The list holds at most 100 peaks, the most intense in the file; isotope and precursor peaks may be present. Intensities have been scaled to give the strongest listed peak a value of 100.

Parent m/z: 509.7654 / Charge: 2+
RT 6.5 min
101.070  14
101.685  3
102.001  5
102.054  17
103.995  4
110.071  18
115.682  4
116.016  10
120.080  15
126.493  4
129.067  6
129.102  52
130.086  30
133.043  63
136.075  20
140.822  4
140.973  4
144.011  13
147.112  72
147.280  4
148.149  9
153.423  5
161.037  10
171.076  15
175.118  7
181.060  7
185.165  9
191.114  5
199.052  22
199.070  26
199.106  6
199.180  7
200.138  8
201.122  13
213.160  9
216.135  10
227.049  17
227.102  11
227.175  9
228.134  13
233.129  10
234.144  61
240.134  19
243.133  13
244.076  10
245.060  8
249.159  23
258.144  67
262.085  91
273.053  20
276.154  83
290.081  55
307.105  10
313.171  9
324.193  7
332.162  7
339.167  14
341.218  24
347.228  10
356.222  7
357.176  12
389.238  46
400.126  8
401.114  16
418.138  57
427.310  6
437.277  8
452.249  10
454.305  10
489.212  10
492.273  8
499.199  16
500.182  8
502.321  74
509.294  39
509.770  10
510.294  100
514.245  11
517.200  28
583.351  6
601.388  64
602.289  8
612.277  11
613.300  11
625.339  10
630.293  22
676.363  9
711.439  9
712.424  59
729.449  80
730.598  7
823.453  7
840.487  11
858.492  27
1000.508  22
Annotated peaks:
  101.07 Q immonium
  102.05 E immonium
  129.10 y(1)-H2O
  130.09 y(1)-NH3
  133.04 a(1)
  147.11 y(1)
  185.17 internal VL-CO
  199.18 internal LI-CO
  200.14 internal QV-CO
  213.16 internal VL
  227.18 internal LI
  228.13 internal QV
  243.13 internal IE
  258.14 y(2)-H2O
  262.09 a(2)
  276.15 y(2)
  290.08 b(2)
  339.17 internal EQV-H2O
  341.22 internal QVL
  356.22 y(6)-H2O(2+)
  357.18 internal EQV
  389.24 y(3)
  400.13 b(3)-H2O
  401.11 b(3)-NH3
  418.14 b(3)
  454.31 internal QVLI
  489.21 a(4)
  499.20 b(4)-H2O
  500.18 b(4)-NH3
  502.32 y(4)
  517.20 b(4)
  601.39 y(5)
  612.28 b(5)-H2O
  630.29 b(5)
  711.44 y(6)-H2O
  712.42 y(6)-NH3
  729.45 y(6)
  840.49 y(7)-H2O
  858.49 y(7)
Top candidate: C[Carbamidomethyl]EQVLIEK
ID confidence: 99%
Molecular formula: C43H75N11O15S; Precursor error: -0.2 ppm; Matched intensity: 62%; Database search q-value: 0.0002; Measured neutral mass: 1017.516 Da

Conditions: The sample was digested using trypsin. The mass spectrometer was Orbitrap Fusion Lumos.